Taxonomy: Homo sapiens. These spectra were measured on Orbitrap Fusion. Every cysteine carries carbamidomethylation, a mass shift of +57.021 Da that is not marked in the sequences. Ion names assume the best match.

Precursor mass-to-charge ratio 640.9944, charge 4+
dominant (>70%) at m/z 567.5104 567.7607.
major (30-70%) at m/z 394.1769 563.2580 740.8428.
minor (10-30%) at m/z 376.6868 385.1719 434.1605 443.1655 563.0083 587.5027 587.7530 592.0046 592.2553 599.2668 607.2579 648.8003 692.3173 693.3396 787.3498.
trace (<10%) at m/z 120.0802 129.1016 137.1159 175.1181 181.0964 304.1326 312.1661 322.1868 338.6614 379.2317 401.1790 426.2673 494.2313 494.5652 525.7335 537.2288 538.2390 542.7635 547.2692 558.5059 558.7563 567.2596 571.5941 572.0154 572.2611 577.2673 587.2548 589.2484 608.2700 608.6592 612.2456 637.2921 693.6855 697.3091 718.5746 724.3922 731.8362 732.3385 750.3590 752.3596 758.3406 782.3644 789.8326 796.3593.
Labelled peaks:
* 175.1181 = y1 +R
* 312.1661 = y4++ +ERY
* 752.3596 = y5 +E
* 376.6868 = y5++
* 789.8326 = y12++
* 401.1790 = b3 +ERD
* 538.2390 = b4 +H
* 525.7335 = y8-H3PO4++
* 599.2668 = y9-H3PO4++
* 648.8003 = y10-H3PO4++
* 692.3173 = y11-H3PO4++
* 740.8428 = y12-H3PO4++
* 607.2579 = b5-H3PO4
* 304.1326 = b5-H3PO4++
* 443.1655 = b7-H3PO4++
* 120.0802 = imm. F
* 608.2700 = b5-H3PO4 M+1
Likeliest peptide: ERDHS(ph)PT(ph)PSVFNS(ph)DEERYR [probable, 95%]
Modified residues: phosphorylation on S5, phosphorylation on T7 and phosphorylation on S13 | Molecular formula: C97H148N31O45P3 | Precursor error: +1.0 ppm | Intensity explained: 28% | Bonds covered: 6 of 18 | From protein: Pre-mRNA 3'-end-processing factor FIP1 (FIP1L1, Q6UN15) | Location: 488-506